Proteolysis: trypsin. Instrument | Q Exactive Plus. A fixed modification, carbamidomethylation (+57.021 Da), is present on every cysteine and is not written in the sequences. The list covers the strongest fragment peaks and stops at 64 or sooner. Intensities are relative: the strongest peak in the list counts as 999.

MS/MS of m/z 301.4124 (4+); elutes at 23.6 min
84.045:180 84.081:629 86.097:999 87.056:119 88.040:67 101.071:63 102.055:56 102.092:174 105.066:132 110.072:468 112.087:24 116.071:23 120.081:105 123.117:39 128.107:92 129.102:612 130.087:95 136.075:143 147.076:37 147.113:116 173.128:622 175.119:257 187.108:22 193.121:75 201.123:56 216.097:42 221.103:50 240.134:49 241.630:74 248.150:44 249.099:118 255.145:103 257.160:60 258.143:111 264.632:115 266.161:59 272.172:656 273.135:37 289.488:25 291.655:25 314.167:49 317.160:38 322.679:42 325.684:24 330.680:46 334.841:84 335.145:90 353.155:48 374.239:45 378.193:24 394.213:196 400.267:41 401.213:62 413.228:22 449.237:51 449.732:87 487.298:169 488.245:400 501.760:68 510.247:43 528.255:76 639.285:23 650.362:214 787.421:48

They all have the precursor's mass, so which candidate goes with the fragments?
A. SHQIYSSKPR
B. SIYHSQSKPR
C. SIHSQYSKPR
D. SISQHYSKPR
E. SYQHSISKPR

Candidate D. Matched b and y ions: 5 for A, 7 for B, 9 for C, 11 for D and 4 for E.

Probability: 0.99
Peak identities: {"84.045": "imm Q-NH3", "84.081": "imm K-NH3", "86.097": "imm L/I", "101.071": "imm Q", "110.072": "imm H", "112.087": "imm R-NH3", "136.075": "imm Y", "173.128": "a2+", "175.119": "y1+", "201.123": "b2+", "216.097": "int(SQ)", "255.145": "y2-NH3+", "272.172": "y2+", "325.684": "y5++", "334.841": "y8+++", "335.145": "int(SQH-H2O)", "353.155": "int(SQH)", "394.213": "y6++", "400.267": "y3+", "449.237": "y7-H2O++", "449.732": "y7-NH3++", "487.298": "y4+", "501.760": "y8++", "650.362": "y5+", "787.421": "y6+"}